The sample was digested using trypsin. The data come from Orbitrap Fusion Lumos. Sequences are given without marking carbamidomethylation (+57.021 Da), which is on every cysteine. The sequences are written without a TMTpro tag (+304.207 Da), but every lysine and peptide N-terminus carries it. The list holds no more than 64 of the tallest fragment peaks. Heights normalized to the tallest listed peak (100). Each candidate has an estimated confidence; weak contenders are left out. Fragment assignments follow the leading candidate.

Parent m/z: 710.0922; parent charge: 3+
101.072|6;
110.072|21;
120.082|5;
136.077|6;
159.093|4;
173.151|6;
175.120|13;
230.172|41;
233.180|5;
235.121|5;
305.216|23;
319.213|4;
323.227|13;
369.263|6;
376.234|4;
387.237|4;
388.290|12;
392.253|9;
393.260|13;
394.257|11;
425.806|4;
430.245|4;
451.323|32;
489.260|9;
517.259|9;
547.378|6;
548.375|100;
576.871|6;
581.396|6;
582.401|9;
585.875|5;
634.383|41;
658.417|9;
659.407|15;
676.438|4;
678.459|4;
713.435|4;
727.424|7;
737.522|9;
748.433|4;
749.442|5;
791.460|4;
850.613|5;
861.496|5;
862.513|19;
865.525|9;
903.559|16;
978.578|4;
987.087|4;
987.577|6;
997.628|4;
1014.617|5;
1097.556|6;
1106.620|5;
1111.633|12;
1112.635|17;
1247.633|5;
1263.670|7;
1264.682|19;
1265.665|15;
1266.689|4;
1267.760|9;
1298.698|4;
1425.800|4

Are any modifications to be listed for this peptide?
No, nothing to report.

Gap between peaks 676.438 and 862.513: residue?
The residue mass of tryptophan (W) is 186.079, which matches the gap of 186.075.

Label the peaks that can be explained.
mz,ion
101.072,imm(Q)
159.093,imm(W)
305.216,cleaved tag
369.263,b1^2
425.806,b2^2
451.323,y1
548.375,y2
576.871,b6^2
659.407,y3-NH3
676.438,y3
737.522,b1
850.613,b2
862.513,y4

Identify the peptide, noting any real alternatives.
  KLTGGSNWQPK - 90%

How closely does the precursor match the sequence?
Calculated m/z: 710.0947; error: -3.5 ppm.

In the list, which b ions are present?
b1, b2 and b6.

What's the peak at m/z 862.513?
Peak at m/z 862.513, assigned y4: the last 4 residues (WQPK), charge 1+.